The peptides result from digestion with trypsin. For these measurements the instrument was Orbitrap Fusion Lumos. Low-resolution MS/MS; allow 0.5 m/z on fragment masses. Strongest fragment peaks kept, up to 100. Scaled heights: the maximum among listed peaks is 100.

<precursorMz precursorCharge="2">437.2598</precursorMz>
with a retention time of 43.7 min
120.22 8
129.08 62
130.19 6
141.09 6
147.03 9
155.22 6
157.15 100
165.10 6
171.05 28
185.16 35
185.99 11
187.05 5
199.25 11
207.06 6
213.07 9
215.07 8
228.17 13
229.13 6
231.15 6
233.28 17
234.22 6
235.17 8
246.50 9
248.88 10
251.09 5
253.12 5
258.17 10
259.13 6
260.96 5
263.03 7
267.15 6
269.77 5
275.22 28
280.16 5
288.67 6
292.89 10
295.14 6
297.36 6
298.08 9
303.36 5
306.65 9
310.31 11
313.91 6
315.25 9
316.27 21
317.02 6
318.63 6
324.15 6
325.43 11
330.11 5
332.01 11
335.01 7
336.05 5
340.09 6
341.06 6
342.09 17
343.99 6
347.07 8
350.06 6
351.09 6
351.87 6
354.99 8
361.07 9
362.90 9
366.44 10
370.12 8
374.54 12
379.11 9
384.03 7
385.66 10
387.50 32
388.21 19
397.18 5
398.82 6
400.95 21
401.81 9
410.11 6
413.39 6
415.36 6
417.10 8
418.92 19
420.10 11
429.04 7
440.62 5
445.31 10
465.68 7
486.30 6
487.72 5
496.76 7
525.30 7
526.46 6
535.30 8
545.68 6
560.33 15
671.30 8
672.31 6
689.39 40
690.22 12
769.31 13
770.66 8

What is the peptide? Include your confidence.
AIEDAVKK
P(correct): 99%

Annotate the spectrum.
y1-H2O	129.08
y1	147.03
a2	157.15
b2	185.16
y2-NH3	258.17
y2	275.22
y4	445.31
y5	560.33
y6	689.39
y6 isotope	690.22

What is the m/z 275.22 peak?
At m/z 275.22 the ion is y2, which denotes the last 2 residues (KK), charge 1+.

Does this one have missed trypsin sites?
The peptide has 1, after K7.